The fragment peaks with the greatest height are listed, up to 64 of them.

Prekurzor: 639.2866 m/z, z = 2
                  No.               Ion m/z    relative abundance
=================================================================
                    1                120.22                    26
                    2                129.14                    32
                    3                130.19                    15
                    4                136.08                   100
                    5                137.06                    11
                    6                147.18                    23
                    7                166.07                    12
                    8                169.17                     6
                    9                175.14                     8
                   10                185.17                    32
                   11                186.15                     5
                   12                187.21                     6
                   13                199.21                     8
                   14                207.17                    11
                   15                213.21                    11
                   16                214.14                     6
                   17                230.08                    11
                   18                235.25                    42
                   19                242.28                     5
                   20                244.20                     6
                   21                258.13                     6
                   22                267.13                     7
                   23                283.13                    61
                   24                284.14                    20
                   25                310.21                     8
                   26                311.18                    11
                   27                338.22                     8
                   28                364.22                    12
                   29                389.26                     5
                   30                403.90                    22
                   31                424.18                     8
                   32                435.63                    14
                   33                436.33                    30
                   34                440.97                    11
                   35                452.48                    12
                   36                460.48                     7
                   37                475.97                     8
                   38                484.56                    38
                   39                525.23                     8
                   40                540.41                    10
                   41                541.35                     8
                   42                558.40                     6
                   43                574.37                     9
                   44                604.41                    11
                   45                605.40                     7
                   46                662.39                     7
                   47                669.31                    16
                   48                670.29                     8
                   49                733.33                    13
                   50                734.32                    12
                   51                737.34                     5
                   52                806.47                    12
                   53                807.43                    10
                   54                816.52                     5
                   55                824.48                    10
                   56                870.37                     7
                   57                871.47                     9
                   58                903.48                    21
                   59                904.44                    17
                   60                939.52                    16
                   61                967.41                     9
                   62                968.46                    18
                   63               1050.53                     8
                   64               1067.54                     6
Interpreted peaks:
147.18,y1+ +K
310.21,y2+ +Y
604.41,y4+ +FM(+15.99)
733.33,y5+ +E
870.37,y6+ +H
967.41,y7+ +P
484.56,y7++
311.18,b2+ +YF
968.46,b7+
129.14,y1-H2O+
283.13,a2+
120.22,immonium F
Putative peptide: YFPHEFM(+15.99)YK
Conf.: near certain
Modifications: oxidation on M7; Mass error: -0.0 ppm; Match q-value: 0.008; Order taken from the database: Y1-F2, F6-M7

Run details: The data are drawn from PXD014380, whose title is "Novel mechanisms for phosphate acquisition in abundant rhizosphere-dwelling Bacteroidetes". In terms of species, the sample is from Flavobacterium sp. 316. Sample conditions: strain: DSM2064 (UW101); treatment: phosphate replete; dose: 1.4 mM KH2PO4; medium: Minimal A medium with glucose. Proteins were proteolysed with trypsin. Instrument of acquisition: Orbitrap Fusion ETD. Expect fragment mass errors of up to 0.5 m/z.